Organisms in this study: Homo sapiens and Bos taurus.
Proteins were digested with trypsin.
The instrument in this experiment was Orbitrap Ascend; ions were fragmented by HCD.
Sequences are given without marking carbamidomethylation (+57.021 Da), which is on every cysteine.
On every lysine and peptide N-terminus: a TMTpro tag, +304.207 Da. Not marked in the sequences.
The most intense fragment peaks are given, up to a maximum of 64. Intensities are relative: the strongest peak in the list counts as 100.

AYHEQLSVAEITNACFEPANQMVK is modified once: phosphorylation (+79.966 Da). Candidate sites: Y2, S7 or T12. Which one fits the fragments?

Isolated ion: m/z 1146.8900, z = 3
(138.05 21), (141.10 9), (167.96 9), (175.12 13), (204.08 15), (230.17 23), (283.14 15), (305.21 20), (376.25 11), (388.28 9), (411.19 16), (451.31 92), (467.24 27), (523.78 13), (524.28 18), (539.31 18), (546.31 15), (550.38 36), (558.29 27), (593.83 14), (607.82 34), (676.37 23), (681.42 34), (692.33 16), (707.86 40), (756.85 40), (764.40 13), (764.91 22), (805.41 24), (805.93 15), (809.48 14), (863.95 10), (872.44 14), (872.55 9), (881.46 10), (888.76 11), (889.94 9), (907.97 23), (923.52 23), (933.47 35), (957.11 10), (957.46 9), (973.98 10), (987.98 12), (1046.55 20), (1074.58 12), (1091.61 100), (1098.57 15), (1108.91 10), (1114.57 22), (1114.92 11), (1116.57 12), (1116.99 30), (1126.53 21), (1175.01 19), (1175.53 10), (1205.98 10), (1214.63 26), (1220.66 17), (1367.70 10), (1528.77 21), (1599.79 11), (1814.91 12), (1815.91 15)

Modification site S7, peptide AYHEQLS(ph)VAEITNACFEPANQMVK. Judged by b5++ at 467.24, b4 at 805.41 and b5 at 933.47, the fit is to S7 and not to Y2. What is seen for b9++ at 692.33 and b10++ at 756.85 fits S7 and does not fit T12.

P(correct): 0.99
Peak labels:
| m/z | ion |
|---|---|
| 283.14 | internal PAN |
| 305.21 | tag ion |
| 376.25 | b1 |
| 411.19 | internal PANQ |
| 451.31 | y1 |
| 467.24 | b5++ |
| 523.78 | b6++ |
| 539.31 | b2 |
| 546.31 | y7++ |
| 550.38 | y2 |
| 558.29 | b7-H3PO4++ |
| 607.82 | b8-H3PO4++ |
| 676.37 | b3 |
| 681.42 | y3 |
| 692.33 | b9++ |
| 707.86 | b10-H3PO4++ |
| 756.85 | b10++ |
| 764.40 | b11-H3PO4++ |
| 764.91 | b11-H3PO4++ 13C |
| 805.41 | b4 |
| 809.48 | y4 |
| 923.52 | y5 |
| 933.47 | b5 |
| 1046.55 | b6 |
| 1074.58 | y7-NH3 |
| 1091.61 | y7 |
| 1214.63 | b8-H3PO4 |
| 1220.66 | y8 |
| 1367.70 | y9 |